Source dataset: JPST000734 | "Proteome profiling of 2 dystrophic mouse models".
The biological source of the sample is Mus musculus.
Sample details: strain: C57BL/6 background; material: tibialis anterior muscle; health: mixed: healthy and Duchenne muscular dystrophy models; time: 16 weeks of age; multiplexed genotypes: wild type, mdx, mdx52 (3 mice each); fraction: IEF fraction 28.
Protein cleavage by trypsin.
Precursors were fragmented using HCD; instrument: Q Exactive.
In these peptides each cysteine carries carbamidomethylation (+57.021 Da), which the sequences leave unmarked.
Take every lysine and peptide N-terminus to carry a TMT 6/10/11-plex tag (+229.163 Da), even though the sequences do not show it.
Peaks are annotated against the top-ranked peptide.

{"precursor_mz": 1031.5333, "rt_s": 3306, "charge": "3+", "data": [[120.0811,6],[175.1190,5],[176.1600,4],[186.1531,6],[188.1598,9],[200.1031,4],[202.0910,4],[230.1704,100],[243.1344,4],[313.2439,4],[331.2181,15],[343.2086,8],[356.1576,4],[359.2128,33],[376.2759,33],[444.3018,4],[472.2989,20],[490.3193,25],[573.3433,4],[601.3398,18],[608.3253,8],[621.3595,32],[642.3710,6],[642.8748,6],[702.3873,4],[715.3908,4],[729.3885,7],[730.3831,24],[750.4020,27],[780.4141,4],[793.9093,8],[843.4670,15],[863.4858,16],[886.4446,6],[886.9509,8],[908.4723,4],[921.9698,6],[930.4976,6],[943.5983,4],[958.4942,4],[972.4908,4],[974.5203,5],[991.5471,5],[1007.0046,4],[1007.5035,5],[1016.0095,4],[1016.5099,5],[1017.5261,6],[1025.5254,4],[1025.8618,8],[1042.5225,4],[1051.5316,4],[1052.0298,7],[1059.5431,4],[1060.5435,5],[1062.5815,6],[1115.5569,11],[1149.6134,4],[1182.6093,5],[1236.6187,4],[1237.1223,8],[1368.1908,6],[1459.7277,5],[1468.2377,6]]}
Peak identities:
200.10 → AQ internal
230.17 → cleaved tag
243.13 → LE internal
331.22 → a1
359.21 → b1
376.28 → y1
444.30 → a2
472.30 → b2
490.32 → y2
573.34 → a3
601.34 → b3
608.33 → b8++
621.36 → y3
702.39 → a4
729.39 → b10++
730.38 → b4
750.40 → y4
793.91 → b11++
843.47 → b5
863.49 → y5
886.44 → b14++
886.95 → b14++ 13C
921.97 → b15++
930.50 → b6
972.49 → b16++
974.52 → y6-NH3
991.55 → y6
1007.00 → b17-H2O++
1007.50 → b17-NH3++
1016.01 → b17++
1016.51 → b17++ 13C
1017.53 → y17++
1025.53 → p-H2O+++
1025.86 → p-NH3+++
1042.52 → b18-H2O++
1051.53 → b18++
1052.03 → b18++ 13C
1059.54 → b7
1060.54 → b7 13C
1062.58 → y7
1115.56 → b19++
1149.61 → y8
1236.62 → b21++
1237.12 → b21++ 13C
Sequences that fit:
#1 ELEEISERLEEAGGATSAQIEMNK 0.99
Mods: only the fixed ones; Chemical formula: C124[13C]8H220N32[15N]2O48S; Monoisotopic mass: 3091.5749 Da; Explained intensity: 84%